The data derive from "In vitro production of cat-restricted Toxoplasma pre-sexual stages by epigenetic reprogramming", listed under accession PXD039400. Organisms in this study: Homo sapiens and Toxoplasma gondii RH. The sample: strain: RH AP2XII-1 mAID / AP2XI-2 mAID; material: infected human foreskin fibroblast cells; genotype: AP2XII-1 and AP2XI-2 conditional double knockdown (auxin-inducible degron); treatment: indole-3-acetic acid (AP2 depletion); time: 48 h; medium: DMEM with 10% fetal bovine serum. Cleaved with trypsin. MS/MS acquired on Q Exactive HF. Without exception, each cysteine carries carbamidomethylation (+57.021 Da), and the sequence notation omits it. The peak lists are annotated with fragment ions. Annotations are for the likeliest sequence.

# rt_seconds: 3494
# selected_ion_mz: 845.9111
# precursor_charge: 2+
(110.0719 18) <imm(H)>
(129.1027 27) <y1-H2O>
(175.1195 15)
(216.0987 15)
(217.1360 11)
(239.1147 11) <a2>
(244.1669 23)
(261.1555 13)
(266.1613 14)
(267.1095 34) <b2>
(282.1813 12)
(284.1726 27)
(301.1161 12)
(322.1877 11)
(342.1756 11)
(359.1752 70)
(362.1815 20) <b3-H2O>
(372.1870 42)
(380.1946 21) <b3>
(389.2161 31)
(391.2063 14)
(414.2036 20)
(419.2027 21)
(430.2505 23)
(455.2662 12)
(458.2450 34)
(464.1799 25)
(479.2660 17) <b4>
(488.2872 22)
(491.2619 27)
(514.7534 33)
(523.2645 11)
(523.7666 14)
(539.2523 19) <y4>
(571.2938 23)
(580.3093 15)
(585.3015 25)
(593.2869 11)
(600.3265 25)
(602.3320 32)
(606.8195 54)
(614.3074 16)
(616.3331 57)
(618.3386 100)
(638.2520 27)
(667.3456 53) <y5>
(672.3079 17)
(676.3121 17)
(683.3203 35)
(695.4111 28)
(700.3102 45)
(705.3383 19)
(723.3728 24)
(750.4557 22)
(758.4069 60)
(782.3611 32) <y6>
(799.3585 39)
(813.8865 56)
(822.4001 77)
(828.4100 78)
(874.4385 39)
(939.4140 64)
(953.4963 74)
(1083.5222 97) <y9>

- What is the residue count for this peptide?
  Residue count: 14.

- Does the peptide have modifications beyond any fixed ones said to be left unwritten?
  None.

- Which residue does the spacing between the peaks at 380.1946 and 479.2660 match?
  Delta = 99.0714; match: valine (V) (residue mass 99.0684).

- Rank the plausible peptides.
  HEIVEMGIDKYNDK, probability 99%

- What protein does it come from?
  isoleucine--tRNA ligase (TGVEG_207640, A0A125YIP4, Toxoplasma gondii), residues 252 to 265; the same sequence is also encoded elsewhere (other genes: 1).

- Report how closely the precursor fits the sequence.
  Against the calculated m/z of 845.9089, the error is +2.6 ppm.